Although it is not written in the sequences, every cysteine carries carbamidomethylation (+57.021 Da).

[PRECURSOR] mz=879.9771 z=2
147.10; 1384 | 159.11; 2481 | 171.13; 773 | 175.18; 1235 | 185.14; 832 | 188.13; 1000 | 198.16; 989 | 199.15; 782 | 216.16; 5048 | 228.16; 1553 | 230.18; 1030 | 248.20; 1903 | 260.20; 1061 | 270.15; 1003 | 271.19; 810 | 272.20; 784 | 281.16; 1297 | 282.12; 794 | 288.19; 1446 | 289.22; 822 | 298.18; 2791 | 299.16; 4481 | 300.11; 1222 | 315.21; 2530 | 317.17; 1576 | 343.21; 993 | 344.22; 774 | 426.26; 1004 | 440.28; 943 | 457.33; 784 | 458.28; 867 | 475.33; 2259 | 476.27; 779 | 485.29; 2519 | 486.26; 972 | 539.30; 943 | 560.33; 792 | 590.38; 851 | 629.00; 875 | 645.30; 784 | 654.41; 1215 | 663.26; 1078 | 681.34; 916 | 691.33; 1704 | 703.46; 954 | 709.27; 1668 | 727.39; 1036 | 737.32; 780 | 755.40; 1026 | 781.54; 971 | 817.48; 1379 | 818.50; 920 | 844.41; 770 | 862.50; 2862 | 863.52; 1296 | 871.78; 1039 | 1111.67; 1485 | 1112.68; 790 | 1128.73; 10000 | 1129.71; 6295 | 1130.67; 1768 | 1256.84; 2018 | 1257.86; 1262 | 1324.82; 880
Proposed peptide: NTTWKPTINLDNLTK
ID confidence: 99%
Calculated mass: 1757.9312 Da
Precursor error: +4.8 ppm
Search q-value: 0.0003
Protein: Large ribosomal subunit protein uL15 (RPL27A, O15883)
Residues: 66-80
Species: Trypanosoma brucei
Precursor neutral mass: 1757.940 Da
Annotation: y1 = 147.10, y2 = 248.20, y4 = 475.33, y5 = 590.38, y6 = 703.46, y7 = 817.48, y10 = 1128.73, y11 = 1256.84, y11^2 = 629.00, b2 = 216.16, b3 = 317.17, y2-H2O = 230.18, y4-H2O = 457.33, y4-NH3 = 458.28, y10-NH3 = 1111.67, b2-H2O = 198.16, b3-H2O = 299.16, b4-H2O = 485.29, a2 = 188.13, imm(W) = 159.11, y4 isotope = 476.27, y7 isotope = 818.50, y10-NH3 isotope = 1112.68, y10 isotope = 1129.71, y11 isotope = 1257.86

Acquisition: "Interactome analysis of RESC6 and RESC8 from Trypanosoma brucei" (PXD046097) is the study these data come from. The sample was obtained from Trypanosoma brucei. Biotin labelling (100 µM, 20 min), mitochondrial isolation, streptavidin bead pulldown, SDS-aided on-bead precipitation and trypsin digestion; nano-LC on a 65 cm CSH C18 column, Orbitrap Fusion Lumos, DDA with HCD and ion trap MS2. The sample: strain: procyclic form 29-13; material: mitochondrial extract; extract: streptavidin pulldown of biotinylated proteins; genotype: RESC6-TurboID, RESC14 RNAi. enzyme=trypsin. How were the spectra acquired? On Orbitrap Fusion Lumos, using HCD. Fragment m/z values are accurate only to about 0.5.